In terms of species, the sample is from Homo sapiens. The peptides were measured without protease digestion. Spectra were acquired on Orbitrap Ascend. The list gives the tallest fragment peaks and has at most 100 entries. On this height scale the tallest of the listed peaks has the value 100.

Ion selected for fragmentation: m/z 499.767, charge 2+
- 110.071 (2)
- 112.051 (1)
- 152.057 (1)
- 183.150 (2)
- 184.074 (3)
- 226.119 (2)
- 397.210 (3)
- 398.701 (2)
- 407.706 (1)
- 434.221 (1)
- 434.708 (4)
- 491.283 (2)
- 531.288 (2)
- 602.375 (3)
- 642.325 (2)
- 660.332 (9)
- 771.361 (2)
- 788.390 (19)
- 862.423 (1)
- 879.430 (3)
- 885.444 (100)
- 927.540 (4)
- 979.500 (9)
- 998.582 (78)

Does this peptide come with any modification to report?
No.

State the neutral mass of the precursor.
997.519 Da, from (m/z − 1.00728) × 2.

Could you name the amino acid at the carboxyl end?
Residue: alanine (A).

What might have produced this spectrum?
IPQERPTSA [0.99]

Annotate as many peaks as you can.
531.288 y5, 660.332 y6 +E, 788.390 y7 +Q, 885.444 y8 +P, 642.325 y6-H2O, 771.361 y7-NH3, 434.221 y8-H2O++, 434.708 y8-NH3++, 183.150 a2, 226.119 internal PQ

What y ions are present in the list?
y5, y6, y7 and y8.

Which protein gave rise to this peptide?
Serine/threonine-protein kinase TAO3 (TAOK3, Q9H2K8), residues 261 to 269.